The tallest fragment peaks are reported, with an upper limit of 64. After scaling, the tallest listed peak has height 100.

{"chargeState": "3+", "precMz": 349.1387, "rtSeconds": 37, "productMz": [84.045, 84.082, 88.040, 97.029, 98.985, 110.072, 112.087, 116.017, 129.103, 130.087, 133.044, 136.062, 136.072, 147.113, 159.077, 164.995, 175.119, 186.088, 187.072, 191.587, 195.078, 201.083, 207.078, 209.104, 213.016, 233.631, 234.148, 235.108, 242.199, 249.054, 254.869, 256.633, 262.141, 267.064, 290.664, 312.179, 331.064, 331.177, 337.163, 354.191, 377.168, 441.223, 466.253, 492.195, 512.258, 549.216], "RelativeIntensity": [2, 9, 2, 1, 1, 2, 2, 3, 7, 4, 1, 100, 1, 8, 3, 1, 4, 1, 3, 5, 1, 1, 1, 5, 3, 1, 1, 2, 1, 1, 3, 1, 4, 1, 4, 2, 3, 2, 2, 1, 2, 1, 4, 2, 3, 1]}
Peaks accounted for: y1 +K 147.113 | y2 +D 262.141 | y3 +D 377.168 | y4 +D 492.195 | y5 +G 549.216 | b2 +AH 209.104 | b3 +Q 337.163 | y1-H2O 129.103 | y1-NH3 130.087 | Imm-Q-NH3 84.045 | Imm-K-NH3 84.082 | Imm-D 88.040 | Imm-H 110.072 | Imm-C(cam) 133.044
Rank 1: AHQC[+57.0215]GDDDK (good, 90%)
Chemical formula: C39H60N14O18S
Theoretical neutral mass: 1044.3931 Da
Explained intensity: 24%
Backbone bonds with an ion: 7 of 8
From protein: Telomerase RNA component interacting RNase (TRIR, Q9BQ61)
Protein's organism: Homo sapiens

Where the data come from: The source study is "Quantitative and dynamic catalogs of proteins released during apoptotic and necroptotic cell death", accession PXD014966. The sample material stems from Homo sapiens. Proteolytic enzyme: trypsin. Acquired with HCD fragmentation.